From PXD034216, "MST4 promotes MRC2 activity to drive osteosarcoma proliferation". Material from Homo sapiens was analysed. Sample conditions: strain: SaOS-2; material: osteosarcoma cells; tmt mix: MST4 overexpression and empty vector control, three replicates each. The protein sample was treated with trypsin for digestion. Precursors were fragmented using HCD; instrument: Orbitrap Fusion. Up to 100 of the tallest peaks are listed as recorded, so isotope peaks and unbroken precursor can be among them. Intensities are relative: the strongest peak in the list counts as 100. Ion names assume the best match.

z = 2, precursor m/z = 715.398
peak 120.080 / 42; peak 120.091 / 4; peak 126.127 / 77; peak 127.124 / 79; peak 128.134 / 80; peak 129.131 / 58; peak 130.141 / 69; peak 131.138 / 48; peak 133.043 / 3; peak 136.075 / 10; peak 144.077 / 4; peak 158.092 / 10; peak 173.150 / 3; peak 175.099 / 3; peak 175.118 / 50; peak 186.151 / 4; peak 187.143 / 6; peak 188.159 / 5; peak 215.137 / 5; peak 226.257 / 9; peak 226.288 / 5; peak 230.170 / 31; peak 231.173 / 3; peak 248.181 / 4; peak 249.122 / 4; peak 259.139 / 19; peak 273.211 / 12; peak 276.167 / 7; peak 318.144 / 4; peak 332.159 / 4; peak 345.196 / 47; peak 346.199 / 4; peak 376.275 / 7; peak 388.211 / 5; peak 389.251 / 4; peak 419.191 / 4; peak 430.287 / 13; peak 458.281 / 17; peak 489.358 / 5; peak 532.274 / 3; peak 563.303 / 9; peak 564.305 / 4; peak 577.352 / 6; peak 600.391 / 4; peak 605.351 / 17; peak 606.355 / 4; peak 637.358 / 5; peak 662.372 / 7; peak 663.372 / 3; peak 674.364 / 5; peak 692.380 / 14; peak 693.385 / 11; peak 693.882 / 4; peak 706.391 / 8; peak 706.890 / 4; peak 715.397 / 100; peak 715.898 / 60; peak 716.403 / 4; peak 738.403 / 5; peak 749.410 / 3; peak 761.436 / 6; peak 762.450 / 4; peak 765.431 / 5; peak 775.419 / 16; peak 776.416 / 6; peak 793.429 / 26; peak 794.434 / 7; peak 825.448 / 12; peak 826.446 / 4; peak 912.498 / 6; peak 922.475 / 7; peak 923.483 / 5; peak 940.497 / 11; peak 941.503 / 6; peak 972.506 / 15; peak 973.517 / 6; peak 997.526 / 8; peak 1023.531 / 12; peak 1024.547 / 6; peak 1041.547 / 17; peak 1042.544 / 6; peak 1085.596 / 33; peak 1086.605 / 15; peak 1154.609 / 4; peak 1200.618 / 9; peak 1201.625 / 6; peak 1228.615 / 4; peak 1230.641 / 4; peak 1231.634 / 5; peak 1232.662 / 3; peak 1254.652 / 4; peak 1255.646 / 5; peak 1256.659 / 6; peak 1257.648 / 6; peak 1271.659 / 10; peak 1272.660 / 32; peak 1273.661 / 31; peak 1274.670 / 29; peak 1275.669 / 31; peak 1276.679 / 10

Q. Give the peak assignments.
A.
- 175.12: y1+
- 276.17: y2+
- 389.25: y3+
- 637.36: y5+
- 738.40: y6+
- 825.45: y7+
- 972.51: y8+
- 1085.60: y9+
- 345.20: b1+
- 458.28: b2+
- 605.35: b3+
- 692.38: b4+
- 793.43: b5+
- 940.50: b6+
- 1041.55: b7+
- 1154.61: b8+
- 158.09: y1-NH3+
- 259.14: y2-NH3+
- 674.36: b4-H2O+
- 775.42: b5-H2O+
- 922.48: b6-H2O+
- 1023.53: b7-H2O+
- 430.29: a2+
- 577.35: a3+
- 765.43: a5+
- 912.50: a6+
- 706.39: prec-H2O++
- 715.40: prec++
- 187.14: int TI-CO
- 215.14: int TI
- 249.12: int TF
- 120.08: imm. F
- 230.17: tag ion
- 126.13: reporter
- 127.12: reporter
- 128.13: reporter
- 129.13: reporter
- 130.14: reporter
- 131.14: reporter
- 231.17: tag ion 13C
- 346.20: b1+ 13C
- 606.36: b3+ 13C
- 693.39: b4+ 13C
- 706.89: prec-H2O++ 13C
- 715.90: prec++ 13C
- 716.40: prec++ 13C2
- 776.42: b5-H2O+ 13C
- 794.43: b5+ 13C
- 826.45: y7+ 13C
- 923.48: b6-H2O+ 13C
- 941.50: b6+ 13C
- 973.52: y8+ 13C
- 1042.54: b7+ 13C
- 1086.61: y9+ 13C

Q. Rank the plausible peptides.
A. [TMT6plex]-DLFSTFTITR
Confidence: 0.99